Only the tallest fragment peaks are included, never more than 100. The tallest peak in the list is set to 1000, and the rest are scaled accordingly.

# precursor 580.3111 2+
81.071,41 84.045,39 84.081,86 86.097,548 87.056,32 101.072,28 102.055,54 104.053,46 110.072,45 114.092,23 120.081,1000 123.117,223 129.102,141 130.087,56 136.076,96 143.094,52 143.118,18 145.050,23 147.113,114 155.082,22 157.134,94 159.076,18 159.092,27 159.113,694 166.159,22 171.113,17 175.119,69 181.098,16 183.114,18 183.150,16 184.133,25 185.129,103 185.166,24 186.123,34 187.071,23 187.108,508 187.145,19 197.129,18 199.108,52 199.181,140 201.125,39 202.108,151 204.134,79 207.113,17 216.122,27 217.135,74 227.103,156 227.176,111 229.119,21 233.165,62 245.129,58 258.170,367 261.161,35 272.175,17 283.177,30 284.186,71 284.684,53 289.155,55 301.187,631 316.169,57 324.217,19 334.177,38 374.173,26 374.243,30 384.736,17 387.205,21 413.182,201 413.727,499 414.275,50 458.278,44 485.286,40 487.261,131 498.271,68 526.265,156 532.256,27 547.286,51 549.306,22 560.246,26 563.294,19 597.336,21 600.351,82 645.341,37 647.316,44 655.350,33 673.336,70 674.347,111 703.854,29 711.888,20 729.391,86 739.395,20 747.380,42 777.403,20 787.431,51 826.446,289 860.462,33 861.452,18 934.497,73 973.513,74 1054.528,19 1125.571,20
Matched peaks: y1 +K = 147.113; y2 +G = 204.134; y3 +P = 301.187; y4 +L = 414.275; y5 +W = 600.351; y6 +E = 729.391; y7 +P = 826.446; y7(2+) = 413.727; y8 +F = 973.513; y8(2+) = 487.261; b2 +SV = 187.108; b3 +F = 334.177; y1-H2O = 129.102; y1-NH3 = 130.087; y2-H2O = 186.123; y3-H2O = 283.177; b3-H2O = 316.169; a2 = 159.113; int(PG) = 155.082; int(PE-CO) = 199.108; int(FP-CO) = 217.135; int(PE) = 227.103; int(FP) = 245.129; int(FPE) = 374.173; int(PEW) = 413.182; int(PEWL) = 526.265; imm. E-H2O = 84.045; imm. K-NH3 = 84.081; imm. L/I = 86.097; imm. E = 102.055; imm. F = 120.081; imm. W = 159.092
Leading candidate: SVFPEWLPGK, confident, 99%
Elemental formula: C57H82N12O14
Theoretical neutral mass: 1158.6073 Da
Matched intensity: 65%
Cleavages seen: 8 of 9
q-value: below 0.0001
Measured neutral mass: 1158.608 Da
Residues the ladder does not order: S1-V2

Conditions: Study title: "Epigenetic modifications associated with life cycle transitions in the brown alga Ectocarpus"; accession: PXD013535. Taxon: Ectocarpus siliculosus. Sample conditions: strain: Ec32; material: histones from isolated nuclei; extract: acid-extracted histones, SDS-PAGE gel band, protease digest. Cleaved with trypsin. Instrument: Q Exactive HF-X (fragmentation by HCD).